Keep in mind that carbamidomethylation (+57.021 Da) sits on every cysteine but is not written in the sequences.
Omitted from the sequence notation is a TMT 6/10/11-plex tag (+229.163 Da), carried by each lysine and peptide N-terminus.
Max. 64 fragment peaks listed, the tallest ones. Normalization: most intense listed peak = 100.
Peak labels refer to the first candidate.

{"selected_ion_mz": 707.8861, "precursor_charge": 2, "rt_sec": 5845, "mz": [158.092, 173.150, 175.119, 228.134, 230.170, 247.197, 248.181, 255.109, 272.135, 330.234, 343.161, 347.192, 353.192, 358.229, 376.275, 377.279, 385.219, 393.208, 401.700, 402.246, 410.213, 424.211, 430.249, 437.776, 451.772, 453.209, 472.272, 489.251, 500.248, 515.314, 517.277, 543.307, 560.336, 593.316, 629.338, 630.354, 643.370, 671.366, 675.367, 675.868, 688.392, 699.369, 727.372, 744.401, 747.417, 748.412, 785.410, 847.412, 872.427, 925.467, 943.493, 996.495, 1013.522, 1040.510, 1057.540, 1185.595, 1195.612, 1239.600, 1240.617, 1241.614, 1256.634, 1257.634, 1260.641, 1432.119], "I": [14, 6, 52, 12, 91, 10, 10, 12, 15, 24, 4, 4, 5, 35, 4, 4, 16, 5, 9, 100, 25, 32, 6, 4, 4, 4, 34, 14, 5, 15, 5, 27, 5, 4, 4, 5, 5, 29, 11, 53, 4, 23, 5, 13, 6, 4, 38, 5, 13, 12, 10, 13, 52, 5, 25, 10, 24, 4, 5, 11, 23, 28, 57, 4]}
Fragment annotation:
158.092 y(1)-NH3
175.119 y(1)
228.134 internal NL
230.170 tag ion
272.135 y(2)-NH3
330.234 a(1)
343.161 internal NLD
358.229 b(1)
385.219 y(3)-NH3
402.246 y(3)
472.272 b(2)
500.248 y(4)-NH3
515.314 a(3)
517.277 y(4)
543.307 b(3)
630.354 y(5)
643.370 a(4)
671.366 b(4)
699.369 precursor-NH3(2+)
727.372 y(6)-NH3
744.401 y(6)
785.410 b(5)
943.493 y(8)
996.495 b(7)-NH3
1013.522 b(7)
1040.510 y(9)-NH3
1057.540 y(9)
Top hit: QNAQNLDLNR [high]
Precursor mass error: +3.5 ppm
Share of listed intensity explained: 60%
Organism: Homo sapiens
Order not fixed by the main ion series: L8-N9

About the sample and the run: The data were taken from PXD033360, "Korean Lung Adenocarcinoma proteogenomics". The sample comes from Homo sapiens. Recorded for this sample: material: lung tissue; clinical group: never-smoker lung adenocarcinoma without EGFR or ALK alteration; extract: tryptic peptides, high-pH reversed-phase fraction, global proteome; fraction: 23. Proteolysis was carried out with trypsin. MS2 spectra: HCD, acquired on Q Exactive.